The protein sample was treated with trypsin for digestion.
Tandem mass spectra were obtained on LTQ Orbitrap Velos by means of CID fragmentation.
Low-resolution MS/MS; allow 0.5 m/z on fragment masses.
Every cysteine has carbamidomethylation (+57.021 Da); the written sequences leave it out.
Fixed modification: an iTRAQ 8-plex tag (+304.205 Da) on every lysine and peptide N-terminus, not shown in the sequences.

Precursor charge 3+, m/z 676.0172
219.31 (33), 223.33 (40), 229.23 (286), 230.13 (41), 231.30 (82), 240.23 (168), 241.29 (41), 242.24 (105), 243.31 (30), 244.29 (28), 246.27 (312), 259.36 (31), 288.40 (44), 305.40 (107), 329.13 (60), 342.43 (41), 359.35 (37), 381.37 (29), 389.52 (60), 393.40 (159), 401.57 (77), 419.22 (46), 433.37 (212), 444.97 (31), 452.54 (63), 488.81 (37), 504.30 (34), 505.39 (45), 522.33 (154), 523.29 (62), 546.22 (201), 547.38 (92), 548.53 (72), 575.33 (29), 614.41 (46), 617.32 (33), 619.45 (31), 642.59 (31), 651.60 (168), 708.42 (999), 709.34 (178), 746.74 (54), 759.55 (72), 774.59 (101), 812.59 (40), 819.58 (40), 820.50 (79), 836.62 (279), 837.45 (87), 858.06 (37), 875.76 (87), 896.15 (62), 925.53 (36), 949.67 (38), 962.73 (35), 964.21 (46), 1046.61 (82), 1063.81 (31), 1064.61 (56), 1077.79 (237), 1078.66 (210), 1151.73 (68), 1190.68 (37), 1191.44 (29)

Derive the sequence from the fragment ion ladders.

The neutral mass calculated from the precursor m/z 676.0172 and charge 3+ is 2025.030 Da.

Take water plus a proton (19.018) as the start and read the y series from the C-terminus:
y2 246.27: +227.25 = a gap that could be A + R, or L/I + N, or Q + V
y3 393.40: +147.13 = F
y4 522.33: +128.93 = E
y? 708.42: +186.09 = a gap that could be W, or A + D, or E + G, or S + V
y? 836.62: +128.20 = Q
y? 949.67: +113.05 = L/I
y? 1064.61: +114.94 = D
y? 1151.73: +87.12 = S
Last y ion to MH+: 874.31 = an unread stretch

With a proton (1.007) as the starting point, the b ladder from the N-terminus reads:
b1 433.37: +432.36 = Q with the terminal +304.21
b2 546.22: +112.85 = L/I
b4 774.59: +228.37 = a gap that could be D + L/I, or E + V, or M + P, or N + N
b5 875.76: +101.17 = T
b6 962.73: +86.97 = S
b7 1077.79: +115.06 = D
b8 1190.68: +112.89 = L/I

Partial sequence: QL{228.37}TSDLQ{186.09}EF{227.25}. Mass does not tell L from I, so L stands for either.

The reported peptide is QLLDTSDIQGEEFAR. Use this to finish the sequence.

The gap of 228.37 is LD, calculated 228.111.
The gap of 186.09 is GE, calculated 186.064.
The gap of 227.25 is AR, calculated 227.138.
Its calculated mass is 2025.032 Da, and the precursor gives 2025.030.

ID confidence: very high
What each peak is: [(229.23, "y_2-17"), (246.27, "y_2"), (393.40, "y_3"), (433.37, "b_1"), (504.30, "y_4-18"), (505.39, "y_4-17"), (522.33, "y_4"), (523.29, "y_4 iso1"), (546.22, "b_2"), (547.38, "b_2 iso1"), (642.59, "b_3-17"), (708.42, "y_6"), (709.34, "y_6 iso1"), (774.59, "b_4"), (836.62, "y_7"), (837.45, "y_7 iso1"), (875.76, "b_5"), (949.67, "y_8"), (962.73, "b_6"), (1046.61, "y_9-18"), (1064.61, "y_9"), (1077.79, "b_7"), (1151.73, "y_10"), (1190.68, "b_8")]